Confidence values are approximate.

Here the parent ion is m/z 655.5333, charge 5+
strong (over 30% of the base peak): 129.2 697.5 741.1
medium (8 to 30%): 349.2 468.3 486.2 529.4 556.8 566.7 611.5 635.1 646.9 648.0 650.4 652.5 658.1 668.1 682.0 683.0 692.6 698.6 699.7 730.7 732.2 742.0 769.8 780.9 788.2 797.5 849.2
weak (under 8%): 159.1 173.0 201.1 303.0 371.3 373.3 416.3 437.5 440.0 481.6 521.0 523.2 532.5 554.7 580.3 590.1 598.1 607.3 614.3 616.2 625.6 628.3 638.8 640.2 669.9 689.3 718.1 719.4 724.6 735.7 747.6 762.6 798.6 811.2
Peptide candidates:
#1 EAGVHRPMLAC[Carbamidomethyl]GNLAHGFAASGEDKPAIIAGR, probability 90%
PTMs: carbamidomethylation on C11; Mass error: +0.2 ppm; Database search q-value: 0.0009; From protein: Phosphogluconate dehydratase (edd, A0AAX3WNH0); Protein positions: 35-66; Species: Methylorubrum extorquens; Neutral mass: 3272.630 Da; Residues the ladder does not order: E1-A2, G3-R6, M8-K25, P26-A27, I29-R32
Peak annotations: 697.5 = y_7; 650.4 = b_6; 698.6 = y_7 isotope; 529.4 = y_5; 849.2 = y_17 2+ or b_16-H2O 2+; 416.3 = y_4; 747.6 = b_7; 201.1 = b_2

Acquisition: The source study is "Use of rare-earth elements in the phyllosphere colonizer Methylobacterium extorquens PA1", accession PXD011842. The analysed material came from Methylorubrum extorquens PA1. Recorded for this sample: strain: PA1; material: bacterial cells; setting: in planta (Arabidopsis thaliana phyllosphere). Enzymatic digestion was performed using trypsin. Spectra were recorded on Orbitrap Fusion using HCD fragmentation. Fragments were measured at unit resolution, so match them within 0.5 m/z.